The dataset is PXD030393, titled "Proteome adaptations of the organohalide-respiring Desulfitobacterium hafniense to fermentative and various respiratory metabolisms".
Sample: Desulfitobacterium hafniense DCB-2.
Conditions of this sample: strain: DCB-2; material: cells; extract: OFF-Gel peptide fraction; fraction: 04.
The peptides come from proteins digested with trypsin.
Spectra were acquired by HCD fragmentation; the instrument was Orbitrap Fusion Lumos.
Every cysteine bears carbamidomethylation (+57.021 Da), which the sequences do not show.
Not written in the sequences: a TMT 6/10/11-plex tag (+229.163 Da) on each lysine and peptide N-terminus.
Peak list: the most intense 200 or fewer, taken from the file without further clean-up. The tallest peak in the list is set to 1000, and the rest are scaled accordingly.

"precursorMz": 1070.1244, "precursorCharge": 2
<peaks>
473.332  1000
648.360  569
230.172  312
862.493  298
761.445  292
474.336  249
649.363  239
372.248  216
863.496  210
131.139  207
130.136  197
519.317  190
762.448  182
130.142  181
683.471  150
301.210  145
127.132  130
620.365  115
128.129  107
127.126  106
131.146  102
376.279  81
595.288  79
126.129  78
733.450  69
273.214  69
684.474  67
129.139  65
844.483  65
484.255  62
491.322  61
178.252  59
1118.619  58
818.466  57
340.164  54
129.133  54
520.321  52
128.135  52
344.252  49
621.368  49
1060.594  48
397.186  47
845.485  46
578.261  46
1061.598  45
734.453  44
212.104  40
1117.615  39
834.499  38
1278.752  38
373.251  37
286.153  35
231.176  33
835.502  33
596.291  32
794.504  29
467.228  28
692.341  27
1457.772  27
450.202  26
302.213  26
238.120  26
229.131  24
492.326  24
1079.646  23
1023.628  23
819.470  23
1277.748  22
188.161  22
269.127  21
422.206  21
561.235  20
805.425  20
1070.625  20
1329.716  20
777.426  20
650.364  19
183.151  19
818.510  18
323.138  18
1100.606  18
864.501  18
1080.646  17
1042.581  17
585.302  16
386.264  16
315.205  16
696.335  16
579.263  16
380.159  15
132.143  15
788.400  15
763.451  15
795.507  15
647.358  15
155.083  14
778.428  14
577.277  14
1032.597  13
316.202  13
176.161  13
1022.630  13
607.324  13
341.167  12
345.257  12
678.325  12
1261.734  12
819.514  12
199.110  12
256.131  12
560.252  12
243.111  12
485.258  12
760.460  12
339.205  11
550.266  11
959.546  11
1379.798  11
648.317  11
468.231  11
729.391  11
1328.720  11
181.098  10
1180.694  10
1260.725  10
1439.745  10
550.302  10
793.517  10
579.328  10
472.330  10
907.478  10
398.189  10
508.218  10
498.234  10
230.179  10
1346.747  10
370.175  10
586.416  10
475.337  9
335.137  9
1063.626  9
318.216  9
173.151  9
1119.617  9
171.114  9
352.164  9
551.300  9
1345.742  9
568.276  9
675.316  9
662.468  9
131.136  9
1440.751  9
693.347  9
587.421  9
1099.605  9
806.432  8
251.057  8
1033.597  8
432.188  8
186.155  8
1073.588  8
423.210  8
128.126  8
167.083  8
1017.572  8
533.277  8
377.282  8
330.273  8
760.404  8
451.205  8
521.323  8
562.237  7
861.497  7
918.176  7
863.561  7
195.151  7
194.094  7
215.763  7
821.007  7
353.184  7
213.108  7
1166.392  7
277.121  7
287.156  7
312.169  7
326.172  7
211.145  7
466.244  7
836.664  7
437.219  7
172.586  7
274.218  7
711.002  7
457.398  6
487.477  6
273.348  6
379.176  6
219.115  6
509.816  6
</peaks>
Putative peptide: AAFEITPTGPNQPIPK (0.99)
Mods: only the fixed ones
Calculated monoisotopic mass: 2138.2141 Da
Precursor error: +9.4 ppm
Intensity explained: 84%
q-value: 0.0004
Measured neutral mass: 2138.234 Da
Fragment assignments: [(126.129, "reporter"), (127.126, "reporter"), (127.132, "reporter"), (128.126, "reporter"), (128.129, "reporter"), (128.135, "reporter"), (129.133, "reporter"), (129.139, "reporter"), (130.136, "reporter"), (130.142, "reporter"), (131.136, "reporter"), (131.139, "reporter"), (131.146, "reporter"), (132.143, "reporter iso1"), (155.083, "internal GP"), (171.114, "internal TP-CO"), (181.098, "internal TP-H2O"), (183.151, "internal PI-CO"), (199.110, "internal TP"), (211.145, "internal PI"), (212.104, "internal PN"), (213.108, "internal PN iso1"), (219.115, "internal AF"), (230.172, "intact tag"), (231.176, "intact tag iso1"), (238.120, "internal PTG-H2O"), (243.111, "internal NQ"), (256.131, "internal PTG"), (269.127, "internal GPN"), (273.214, "a1"), (274.218, "a1 iso1"), (277.121, "internal FE"), (301.210, "b1"), (302.213, "b1 iso1"), (339.205, "internal QPI"), (340.164, "internal PNQ"), (341.167, "internal PNQ iso1"), (344.252, "a2"), (345.257, "a2 iso1"), (353.184, "internal PTGP"), (370.175, "internal TGPN"), (372.248, "b2"), (373.251, "b2 iso1"), (376.279, "y1"), (377.282, "y1 iso1"), (397.186, "internal GPNQ"), (398.189, "internal GPNQ iso1"), (437.219, "internal PNQP"), (467.228, "internal PTGPN"), (468.231, "internal PTGPN iso1"), (473.332, "y2"), (474.336, "y2 iso1"), (475.337, "y2 iso2"), (491.322, "a3"), (492.326, "a3 iso1"), (519.317, "b3"), (520.321, "b3 iso1"), (521.323, "b3 iso2"), (550.302, "internal PNQPI"), (586.416, "y3"), (595.288, "internal PTGPNQ"), (596.291, "internal PTGPNQ iso1"), (620.365, "a4"), (621.368, "a4 iso1"), (647.358, "internal PNQPIP"), (648.360, "b4"), (649.363, "b4 iso1"), (650.364, "b4 iso2"), (683.471, "y4"), (684.474, "y4 iso1"), (733.450, "a5"), (734.453, "a5 iso1"), (761.445, "b5"), (762.448, "b5 iso1"), (763.451, "b5 iso2"), (794.504, "y5-NH3"), (795.507, "y5-NH3 iso1"), (834.499, "a6"), (835.502, "a6 iso1"), (844.483, "b6-H2O"), (845.485, "b6-H2O iso1"), (862.493, "b6"), (863.496, "b6 iso1"), (864.501, "b6 iso2"), (959.546, "b7"), (1022.630, "y7"), (1032.597, "a8"), (1033.597, "a8 iso1"), (1042.581, "b8-H2O"), (1060.594, "b8"), (1061.598, "b8 iso1"), (1079.646, "y8"), (1080.646, "y8 iso1"), (1099.605, "b9-H2O"), (1117.615, "b9"), (1180.694, "y9"), (1260.725, "y10-NH3"), (1261.734, "y10-NH3 iso1"), (1277.748, "y10"), (1328.720, "b11"), (1439.745, "b12-NH3"), (1440.751, "b12-NH3 iso1")]